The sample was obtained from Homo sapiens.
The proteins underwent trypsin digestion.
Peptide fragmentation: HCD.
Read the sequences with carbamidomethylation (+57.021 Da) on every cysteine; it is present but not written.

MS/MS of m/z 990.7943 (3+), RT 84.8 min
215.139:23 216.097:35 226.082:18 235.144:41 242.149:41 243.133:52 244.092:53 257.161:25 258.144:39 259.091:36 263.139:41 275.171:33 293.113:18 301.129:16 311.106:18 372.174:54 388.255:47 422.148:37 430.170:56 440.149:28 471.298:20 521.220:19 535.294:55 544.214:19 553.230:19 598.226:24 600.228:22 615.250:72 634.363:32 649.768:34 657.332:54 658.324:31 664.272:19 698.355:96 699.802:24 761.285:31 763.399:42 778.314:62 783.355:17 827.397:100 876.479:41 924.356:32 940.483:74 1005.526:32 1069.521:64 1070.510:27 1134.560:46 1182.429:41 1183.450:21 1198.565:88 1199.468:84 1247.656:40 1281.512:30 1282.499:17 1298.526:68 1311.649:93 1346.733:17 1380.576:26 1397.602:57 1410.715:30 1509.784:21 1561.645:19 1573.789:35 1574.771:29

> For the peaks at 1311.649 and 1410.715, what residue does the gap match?
gap=99.066; residue=valine (V); residue mass=99.068

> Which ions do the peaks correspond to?
275.171: y2+ | 388.255: y3+ | 535.294: y4+ | 698.355: y5+ | 827.397: y6+ | 940.483: y7+ | 1069.521: y8+ | 1198.565: y9+ | 1311.649: y10+ | 1410.715: y11+ | 1573.789: y12+ | 244.092: b2+ | 430.170: b3+ | 544.214: b4+ | 615.250: b5+ | 778.314: b6+ | 1199.468: b9+ | 1298.526: b10+ | 1397.602: b11+ | 257.161: y2-H2O+ | 258.144: y2-NH3+ | 763.399: y6-CH4SO+ | 876.479: y7-CH4SO+ | 1005.526: y8-CH4SO+ | 1134.560: y9-CH4SO+ | 1247.656: y10-CH4SO+ | 1509.784: y12-CH4SO+ | 226.082: b2-H2O+ | 598.226: b5-NH3+ | 761.285: b6-NH3+ | 924.356: b7-NH3+ | 1182.429: b9-NH3+ | 1281.512: b10-NH3+ | 1380.576: b11-NH3+ | 216.097: a2+ | 215.139: LE-CO internal | 235.144: VY-CO internal | 242.149: IQ internal | 243.133: LE internal | 259.091: EE internal | 263.139: VY internal | 293.113: YE internal | 301.129: WN internal | 311.106: YM[+15.9949] internal | 372.174: LEE internal | 440.149: EYM[+15.9949] internal | 521.220: YEEV internal | 553.230: IEYM[+15.9949] internal

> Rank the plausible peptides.
NEWNAYYEEVVYVLEEIEYM[+15.9949]IQK, 99%